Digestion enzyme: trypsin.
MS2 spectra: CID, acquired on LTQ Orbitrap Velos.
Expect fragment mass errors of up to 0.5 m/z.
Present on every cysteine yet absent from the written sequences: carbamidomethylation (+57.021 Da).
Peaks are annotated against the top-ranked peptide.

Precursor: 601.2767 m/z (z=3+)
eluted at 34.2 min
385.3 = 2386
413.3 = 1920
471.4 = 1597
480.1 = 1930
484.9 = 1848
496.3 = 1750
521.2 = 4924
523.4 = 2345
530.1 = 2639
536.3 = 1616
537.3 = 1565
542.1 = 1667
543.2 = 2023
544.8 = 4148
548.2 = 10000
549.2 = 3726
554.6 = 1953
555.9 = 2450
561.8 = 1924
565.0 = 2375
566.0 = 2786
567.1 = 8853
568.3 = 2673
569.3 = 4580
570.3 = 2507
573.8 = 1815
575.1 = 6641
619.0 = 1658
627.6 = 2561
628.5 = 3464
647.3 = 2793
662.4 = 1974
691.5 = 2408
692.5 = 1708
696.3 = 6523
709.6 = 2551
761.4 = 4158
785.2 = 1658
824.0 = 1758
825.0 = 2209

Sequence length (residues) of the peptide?
15 amino acid residues.

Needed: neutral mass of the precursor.
The neutral mass is 1800.808 Da, from (m/z − 1.00728) × 3.

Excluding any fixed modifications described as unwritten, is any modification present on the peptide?
Yes, report a heavy SILAC label on K1, oxidation on M2 and a heavy SILAC label on K15.

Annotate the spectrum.
y4 at 548.2; y5 at 647.3; y6 at 761.4; b4 at 496.3; b5 at 567.1; b6 at 696.3; b7++ at 413.3; b9++ at 521.2; b12++ at 709.6; b10-H2O++ at 569.3; y4 isotope at 549.2

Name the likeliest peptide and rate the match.
K(+8)M(ox)DPAEEDTNVYTEK(+8) - 0.99

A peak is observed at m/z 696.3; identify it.
The peak at m/z 696.3 is b6: the first 6 residues (KMDPAE), charge 1+.

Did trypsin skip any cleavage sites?
No.